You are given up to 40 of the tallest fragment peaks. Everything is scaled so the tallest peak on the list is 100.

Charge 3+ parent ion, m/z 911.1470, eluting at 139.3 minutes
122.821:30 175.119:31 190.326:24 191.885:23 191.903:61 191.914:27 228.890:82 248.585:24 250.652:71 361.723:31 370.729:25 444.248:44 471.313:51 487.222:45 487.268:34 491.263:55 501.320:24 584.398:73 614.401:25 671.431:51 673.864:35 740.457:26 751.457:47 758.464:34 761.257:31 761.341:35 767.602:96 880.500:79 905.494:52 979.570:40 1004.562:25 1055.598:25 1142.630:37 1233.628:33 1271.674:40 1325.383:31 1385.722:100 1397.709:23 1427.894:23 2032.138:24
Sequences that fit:
* [TMT6plex]-GAIISSM[Oxidation]VDNINEYVEHINLVR	0.99
PTMs: a TMT 6/10/11-plex tag on the N-terminus and oxidation on M7; Calculated mass: 2730.4214 Da; Intensity explained: 47%; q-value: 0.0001; Measured neutral mass: 2730.419 Da; Order taken from the database: G1-I3, D9-N10, N19-V21
Fragment matches:
122.821 30 none
175.119 31 y1
190.326 24 none
191.885 23 none
191.903 61 none
191.914 27 none
228.890 82 none
248.585 24 none
250.652 71 none
361.723 31 none
370.729 25 none
444.248 44 none
471.313 51 b3
487.222 45 none
487.268 34 none
491.263 55 none
501.320 24 y4
584.398 73 b4
614.401 25 y5
671.431 51 b5
673.864 35 none
740.457 26 b6-H2O
751.457 47 y6
758.464 34 b6
761.257 31 none
761.341 35 none
767.602 96 none
880.500 79 y7
905.494 52 b7
979.570 40 y8
1004.562 25 b8
1055.598 25 b9-CH4SO
1142.630 37 y9
1233.628 33 b10
1271.674 40 y10
1325.383 31 none
1385.722 100 y11
1397.709 23 none
1427.894 23 none
2032.138 24 none

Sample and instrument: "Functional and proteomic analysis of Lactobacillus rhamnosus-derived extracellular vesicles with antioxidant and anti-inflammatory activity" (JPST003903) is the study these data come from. The sample derives from Lacticaseibacillus rhamnosus. Peptides were produced with trypsin as the protease. The spectra were recorded with HCD fragmentation.